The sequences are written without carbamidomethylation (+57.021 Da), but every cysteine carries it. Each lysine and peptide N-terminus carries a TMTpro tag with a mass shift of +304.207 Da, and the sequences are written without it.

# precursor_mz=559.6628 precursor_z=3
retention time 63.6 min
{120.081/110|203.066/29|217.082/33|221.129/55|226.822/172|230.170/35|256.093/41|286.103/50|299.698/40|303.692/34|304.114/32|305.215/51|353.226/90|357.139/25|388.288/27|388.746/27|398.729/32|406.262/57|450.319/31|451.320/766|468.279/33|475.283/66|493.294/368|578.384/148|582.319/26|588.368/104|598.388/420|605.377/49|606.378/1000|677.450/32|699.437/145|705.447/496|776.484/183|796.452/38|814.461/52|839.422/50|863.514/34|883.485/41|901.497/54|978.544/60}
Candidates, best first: {"TSIVASDTFK": "almost certain, 99%"}
Modified residues: only the fixed ones; Calculated mass: 1675.9642 Da; Error: +1.4 ppm; Measured neutral mass: 1675.967 Da
Labelled peaks:
120.08	F immonium
203.07	int. SD
217.08	int. DT
286.10	int. SDT-H2O
299.70	y2 2+
304.11	int. SDT
305.22	tag ion
398.73	y4-H2O 2+
406.26	b1
451.32	y1
475.28	b2-H2O
493.29	b2
578.38	a3
588.37	b3-H2O
598.39	y2
606.38	b3
677.45	a4
699.44	y3
705.45	b4
776.48	b5
796.45	y4-H2O
814.46	y4
863.51	b6
883.49	y5-H2O
901.50	y5
978.54	b7

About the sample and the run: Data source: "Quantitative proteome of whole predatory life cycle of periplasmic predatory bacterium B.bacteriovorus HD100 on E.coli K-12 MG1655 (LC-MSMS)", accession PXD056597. Species of origin: Bdellovibrio bacteriovorus HD100. Digestion protease: trypsin. Analysis was carried out on Orbitrap Fusion Lumos.